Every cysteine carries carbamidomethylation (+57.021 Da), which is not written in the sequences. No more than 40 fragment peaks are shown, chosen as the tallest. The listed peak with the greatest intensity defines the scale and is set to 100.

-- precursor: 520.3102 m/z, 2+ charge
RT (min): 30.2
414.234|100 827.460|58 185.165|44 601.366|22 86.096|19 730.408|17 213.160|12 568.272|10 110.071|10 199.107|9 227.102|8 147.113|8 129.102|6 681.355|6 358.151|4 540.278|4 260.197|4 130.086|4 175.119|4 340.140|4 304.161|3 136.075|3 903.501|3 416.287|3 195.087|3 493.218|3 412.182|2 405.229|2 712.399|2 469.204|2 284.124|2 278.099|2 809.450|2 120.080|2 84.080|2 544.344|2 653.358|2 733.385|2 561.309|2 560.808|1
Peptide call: VIPEGQGVLK
Certainty: 0.99
Formula: C47H82N12O14
Order taken from the database: V1-I2
Explained peaks: 84.08: imm(K-NH3) | 86.10: imm(L/I) | 129.10: y1-H2O | 130.09: y1-NH3 | 147.11: y1 | 185.17: a2 | 199.11: int. PE-CO | 213.16: b2 | 227.10: int. PE | 260.20: y2 | 284.12: int. PEG | 405.23: y8-H2O++ | 412.18: int. PEGQ | 414.23: y8++ | 416.29: y4 | 469.20: int. PEGQG | 544.34: y5 | 568.27: int. PEGQGV | 601.37: y6 | 653.36: a7 | 681.36: b7 | 712.40: y7-H2O | 730.41: y7 | 809.45: y8-H2O | 827.46: y8

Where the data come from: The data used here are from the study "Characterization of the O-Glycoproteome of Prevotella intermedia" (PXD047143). organism=Prevotella intermedia ATCC 25611 = DSM 20706. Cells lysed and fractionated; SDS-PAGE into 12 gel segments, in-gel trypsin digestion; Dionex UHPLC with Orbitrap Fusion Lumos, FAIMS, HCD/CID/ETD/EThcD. Conditions of this sample: strain: ATCC 25611. The proteins underwent trypsin digestion. Instrument | Orbitrap Fusion Lumos.